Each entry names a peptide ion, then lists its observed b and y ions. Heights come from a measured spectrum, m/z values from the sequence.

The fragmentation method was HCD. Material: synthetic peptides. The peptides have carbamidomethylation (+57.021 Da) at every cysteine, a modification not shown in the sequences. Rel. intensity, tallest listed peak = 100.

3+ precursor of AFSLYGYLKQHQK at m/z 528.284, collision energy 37
147.113 23 y(1)
219.113 71 b(2)
275.171 26 y(2)
306.145 16 b(3)
334.696 4 y(5) 2+
391.238 10 y(6) 2+
412.230 61 y(3)
472.769 18 y(7) 2+
501.280 55 y(8) 2+
522.282 29 b(9) 2+
540.289 35 y(4)
582.812 100 y(9) 2+
639.354 21 y(10) 2+
668.384 56 y(5)
682.870 50 y(11) 2+
756.404 4 y(12) 2+
781.468 47 y(6)
944.531 18 y(7)
1001.553 60 y(8)
1164.616 36 y(9)

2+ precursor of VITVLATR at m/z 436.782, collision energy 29
175.119 4 y(1)
213.160 17 b(2)
230.648 1 y(4) 2+
276.167 2 y(2)
314.207 6 b(3)
347.204 8 y(3)
387.248 1 y(7) 2+
413.276 1 b(4)
460.288 25 y(4)
559.356 14 y(5)
660.404 100 y(6)
773.488 6 y(7)

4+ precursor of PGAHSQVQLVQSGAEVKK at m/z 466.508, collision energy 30
147.113 24 y(1)
155.081 4 b(2)
226.119 4 b(3)
275.208 10 y(2)
289.638 8 b(6) 2+
316.192 5 y(6) 2+
339.172 6 b(7) 2+
359.708 6 y(7) 2+
363.178 5 b(4)
374.276 5 y(3)
403.201 100 b(8) 2+
423.738 5 y(8) 2+
459.743 54 b(9) 2+
509.277 10 b(10) 2+
574.356 7 y(5)
631.377 18 y(6)
677.337 12 b(7)
718.409 43 y(7)
805.395 20 b(8)
846.468 12 y(8)
918.479 10 b(9)

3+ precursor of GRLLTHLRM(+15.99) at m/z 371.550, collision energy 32
166.053 38 y(1)
214.130 71 b(2)
271.176 9 b(5) 2+
286.652 18 y(4) 2+
322.154 15 y(2)
327.214 100 b(3)
337.176 5 y(5) 2+
339.706 11 b(6) 2+
396.248 6 b(7) 2+
435.238 59 y(3)
440.298 88 b(4)
541.346 74 b(5)
572.297 22 y(4)
673.345 7 y(5)
678.405 16 b(6)

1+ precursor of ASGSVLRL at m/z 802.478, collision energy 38
159.076 22 b(2)
216.098 8 b(3)
288.203 35 y(2)
303.130 100 b(4)
401.287 12 y(3)
402.198 46 b(5)
500.355 6 y(4)
515.282 13 b(6)
587.388 5 y(5)
644.409 11 y(6)
671.383 74 b(7)
731.441 2 y(7)

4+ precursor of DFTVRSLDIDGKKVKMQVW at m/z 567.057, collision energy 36
205.097 100 y(1)
263.103 35 b(2)
304.166 30 y(2)
364.150 6 b(3)
459.765 3 y(7) 2+
523.813 3 y(8) 2+
552.323 27 y(9) 2+
609.837 8 y(10) 2+
619.320 4 b(5)
634.693 11 y(16) 3+
666.379 15 y(11) 2+
668.375 50 y(17) 3+
691.360 12 y(5)
706.352 6 b(6)
717.398 4 y(18) 3+
723.892 6 y(12) 2+
790.428 12 y(6)
819.436 8 b(7)
918.523 15 y(7)
934.463 12 b(8)
1047.547 3 b(9)

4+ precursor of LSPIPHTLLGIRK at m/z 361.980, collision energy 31
147.113 32 y(1)
201.123 38 b(2)
469.301 33 y(8) 2+
473.319 71 y(4)
517.827 57 y(9) 2+
586.404 80 y(5)
699.488 43 y(6)
800.535 100 y(7)
937.594 20 y(8)

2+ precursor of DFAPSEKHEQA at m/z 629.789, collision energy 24
218.114 6 y(2)
263.103 43 b(2)
334.140 25 b(3)
347.156 3 y(3)
414.696 1 y(7) 2+
431.193 1 b(4)
456.714 1 b(8) 2+
463.222 100 y(8) 2+
484.215 3 y(4)
498.741 47 y(9) 2+
518.225 1 b(5)
521.235 3 b(9) 2+
572.275 16 y(10) 2+
585.265 29 b(10) 2+
612.310 4 y(5)
647.267 1 b(6)
741.353 1 y(6)
775.362 1 b(7)
828.385 3 y(7)
912.421 1 b(8)
925.437 36 y(8)
996.474 4 y(9)
1041.464 5 b(9)

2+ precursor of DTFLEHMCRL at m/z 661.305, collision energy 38
132.102 39 y(1)
217.082 60 b(2)
288.203 9 y(2)
358.670 29 y(5) 2+
364.150 19 b(3)
423.191 12 y(6) 2+
448.234 36 y(3)
479.733 10 y(7) 2+
553.268 11 y(8) 2+
579.274 78 y(4)
716.333 100 y(5)
845.376 98 y(6)
958.460 46 y(7)
1105.528 26 y(8)

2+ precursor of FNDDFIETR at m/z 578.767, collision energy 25
175.119 6 y(1)
262.119 47 b(2)
276.167 25 y(2)
333.184 1 y(5) 2+
377.146 16 b(3)
405.209 50 y(3)
448.211 1 y(7) 2+
492.173 16 b(4)
505.233 5 y(8) 2+
518.293 55 y(4)
639.241 6 b(5)
665.362 45 y(5)
752.325 2 b(6)
780.389 34 y(6)
881.368 1 b(7)
895.416 100 y(7)
1009.458 34 y(8)

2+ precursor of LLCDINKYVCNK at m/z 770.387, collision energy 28
147.113 9 y(1)
227.175 20 b(2)
261.156 21 y(2)
387.206 13 b(3)
421.186 38 y(3)
463.232 1 y(7) 2+
502.233 24 b(4)
510.763 1 b(8) 2+
519.774 3 y(8) 2+
520.255 19 y(4)
560.297 1 b(9) 2+
577.287 3 y(9) 2+
615.317 8 b(5)
657.302 100 y(10) 2+
683.318 21 y(5)
697.334 1 b(11) 2+
713.844 37 y(11) 2+
729.360 4 b(6)
811.413 13 y(6)
857.455 4 b(7)
925.456 32 y(7)
1020.518 11 b(8)
1038.540 15 y(8)
1119.587 21 b(9)
1153.567 20 y(9)
1279.617 7 b(10)
1313.598 31 y(10)
1393.660 3 b(11)